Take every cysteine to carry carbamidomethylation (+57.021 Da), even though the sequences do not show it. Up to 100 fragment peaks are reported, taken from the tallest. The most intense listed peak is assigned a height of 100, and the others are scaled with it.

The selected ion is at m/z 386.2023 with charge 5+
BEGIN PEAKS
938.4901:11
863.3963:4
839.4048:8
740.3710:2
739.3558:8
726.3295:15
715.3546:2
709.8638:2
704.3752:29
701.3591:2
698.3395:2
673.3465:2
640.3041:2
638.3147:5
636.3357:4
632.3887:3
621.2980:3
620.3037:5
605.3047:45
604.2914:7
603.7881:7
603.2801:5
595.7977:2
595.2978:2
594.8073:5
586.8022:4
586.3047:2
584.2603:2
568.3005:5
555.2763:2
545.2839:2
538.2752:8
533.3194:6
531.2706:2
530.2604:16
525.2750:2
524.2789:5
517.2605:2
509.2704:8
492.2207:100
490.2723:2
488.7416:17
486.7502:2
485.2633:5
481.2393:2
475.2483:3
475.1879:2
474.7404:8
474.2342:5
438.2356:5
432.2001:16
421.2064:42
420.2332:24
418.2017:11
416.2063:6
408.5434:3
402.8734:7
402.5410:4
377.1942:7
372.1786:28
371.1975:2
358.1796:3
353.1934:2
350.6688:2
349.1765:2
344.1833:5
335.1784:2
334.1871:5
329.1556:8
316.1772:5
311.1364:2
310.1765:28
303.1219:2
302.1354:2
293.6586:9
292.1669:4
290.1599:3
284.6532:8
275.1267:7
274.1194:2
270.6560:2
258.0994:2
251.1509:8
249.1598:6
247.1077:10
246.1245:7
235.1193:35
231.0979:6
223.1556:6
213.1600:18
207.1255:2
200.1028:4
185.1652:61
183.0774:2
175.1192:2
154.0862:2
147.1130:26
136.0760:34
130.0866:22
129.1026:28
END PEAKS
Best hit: VLYGRDPHHITEAQYK
Est. probability: 0.99
Mods: none | Elemental formula: C87H131N25O25 | Calculated monoisotopic mass: 1925.9748 Da | Error: +0.2 ppm | Bonds covered: 10 of 15 | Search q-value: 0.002 | Source protein: Imidazoleglycerol-phosphate dehydratase (hisB, P9WML9) | Order not fixed by the main ion series: V1-L2, Y3-D6, P7-H8
Matched peaks: 492.2207 YGRD internal, 185.1652 a2, 421.2064 y3-NH3, 136.0760 Imm-Y, 704.3752 b6, 310.1765 y2, 129.1026 y1-H2O, 372.1786 PHH internal, 147.1130 y1, 130.0866 y1-NH3, 213.1600 b2, 938.4901 b8, 538.2752 b9++, 329.1556 GRD internal, 509.2704 y4, 739.3558 y6, 377.1942 YGR internal, 485.2633 PHHI internal, 620.3037 y5-H2O, 438.2356 y3, 638.3147 y5, 344.1833 ITE internal, 636.3357 b11-H2O++, 292.1669 y2-H2O, 408.5434 y10+++, 621.2980 y5-H2O 13C, 740.3710 y6 13C, 709.8638 b12++, 481.2393 HITE internal, 715.3546 PHHITE internal, 555.2763 y9-NH3++, 586.3047 b10-NH3++, 490.2723 LYGR internal, 302.1354 TEA internal

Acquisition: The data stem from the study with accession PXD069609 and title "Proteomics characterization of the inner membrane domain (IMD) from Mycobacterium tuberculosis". The sample was obtained from Mycobacterium tuberculosis TBR27. Digestion protease: trypsin. The experiment used Q Exactive as its mass spectrometer.